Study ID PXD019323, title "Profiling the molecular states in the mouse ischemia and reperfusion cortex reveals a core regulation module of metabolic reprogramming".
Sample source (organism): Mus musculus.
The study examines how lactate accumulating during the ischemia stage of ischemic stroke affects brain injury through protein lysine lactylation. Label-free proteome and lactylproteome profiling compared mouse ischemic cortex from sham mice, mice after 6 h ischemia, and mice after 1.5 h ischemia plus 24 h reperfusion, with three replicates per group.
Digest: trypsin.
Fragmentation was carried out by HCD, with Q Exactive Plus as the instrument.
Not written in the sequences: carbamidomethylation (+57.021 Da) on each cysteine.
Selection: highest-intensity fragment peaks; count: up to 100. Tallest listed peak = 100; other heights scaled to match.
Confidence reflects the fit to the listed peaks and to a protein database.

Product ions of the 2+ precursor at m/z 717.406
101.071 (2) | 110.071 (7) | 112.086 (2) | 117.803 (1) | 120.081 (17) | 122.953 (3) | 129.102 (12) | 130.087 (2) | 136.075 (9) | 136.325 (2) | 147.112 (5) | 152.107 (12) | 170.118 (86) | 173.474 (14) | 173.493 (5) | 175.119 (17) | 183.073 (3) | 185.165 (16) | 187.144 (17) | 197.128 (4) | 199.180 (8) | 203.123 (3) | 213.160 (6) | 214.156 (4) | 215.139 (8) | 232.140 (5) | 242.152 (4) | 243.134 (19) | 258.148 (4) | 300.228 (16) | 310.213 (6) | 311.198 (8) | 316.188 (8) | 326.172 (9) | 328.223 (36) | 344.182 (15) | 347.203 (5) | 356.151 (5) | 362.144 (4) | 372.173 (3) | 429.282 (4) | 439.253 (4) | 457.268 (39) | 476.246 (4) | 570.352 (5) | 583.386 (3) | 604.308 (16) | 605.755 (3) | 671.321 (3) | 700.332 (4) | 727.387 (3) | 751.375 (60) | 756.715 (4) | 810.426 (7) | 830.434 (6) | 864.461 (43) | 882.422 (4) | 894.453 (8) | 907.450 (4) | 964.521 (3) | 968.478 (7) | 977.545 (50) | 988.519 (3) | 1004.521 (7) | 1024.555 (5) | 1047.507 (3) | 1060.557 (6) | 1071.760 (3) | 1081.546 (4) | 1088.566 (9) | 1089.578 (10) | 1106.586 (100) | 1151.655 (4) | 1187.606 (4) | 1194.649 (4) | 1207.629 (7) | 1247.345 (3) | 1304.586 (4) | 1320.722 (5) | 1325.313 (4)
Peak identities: 175.12 y1 | 347.20 y3 | 476.25 y4 | 604.31 y5 | 751.38 y6 | 864.46 y7 | 977.55 y8 | 1106.59 y9 | 1320.72 y10 | 328.22 b2 | 457.27 b3 | 570.35 b4 | 310.21 b2-H2O | 311.20 b2-NH3 | 439.25 b3-H2O | 300.23 a2 | 215.14 internal EL-CO | 243.13 internal EL | 316.19 internal K[hydroxyisobutyryl]E-CO | 326.17 internal K[hydroxyisobutyryl]E-H2O | 344.18 internal K[hydroxyisobutyryl]E | 101.07 immonium Q | 112.09 immonium R-NH3 | 120.08 immonium F
Proposed peptide: LK[hydroxyisobutyryl]ELIFQETAR
Match confidence: strong
Mods: hydroxyisobutyrylation on K2; Formula: C65H108N16O20; Matched intensity: 56%; Backbone bonds with an ion: 9 of 10; From protein: Mitogen-activated protein kinase 3 (Mapk3, Q63844); Location: 361-371; Organism: Mus musculus; Neutral mass: 1432.797 Da; Order taken from the database: T9-A10